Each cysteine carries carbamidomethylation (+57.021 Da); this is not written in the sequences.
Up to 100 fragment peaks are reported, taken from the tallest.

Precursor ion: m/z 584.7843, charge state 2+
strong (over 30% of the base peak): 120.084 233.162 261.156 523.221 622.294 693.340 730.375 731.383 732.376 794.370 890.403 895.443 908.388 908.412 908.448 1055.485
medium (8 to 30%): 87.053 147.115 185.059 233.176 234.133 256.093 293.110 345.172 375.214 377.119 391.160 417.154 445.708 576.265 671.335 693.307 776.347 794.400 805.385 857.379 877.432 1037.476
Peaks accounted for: y1 = 147.115, y4 = 523.221, y5 = 622.294, y7 = 794.370, y8 = 908.412, y9 = 1055.485, b2 = 261.156, y3-18 = 345.172, y7-18 = 776.347, y8-18 = 890.403, y8-18^2 = 445.708, y9-18 = 1037.476, a2 = 233.162, parent-17^2 = 576.265, F immonium = 120.084
Peptide: LFNTAVCESK - very high, 99%
Chemical formula: C50H81N13O17S | Error: -4.6 ppm | Intensity explained: 49% | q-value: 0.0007 | From protein: N-alpha-acetyltransferase 15, NatA auxiliary subunit (NAA15, Q9BXJ9) | Observed mass: 1167.554 Da | Order not fixed by the main ion series: T4-A5, C7-S9

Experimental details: The biological material was derived from Homo sapiens. The sample: strain: induced pluripotent stem cell line 606A1, passage 46; material: cell lysate. Cleavage enzyme: trypsin. MS used: TripleTOF 5600.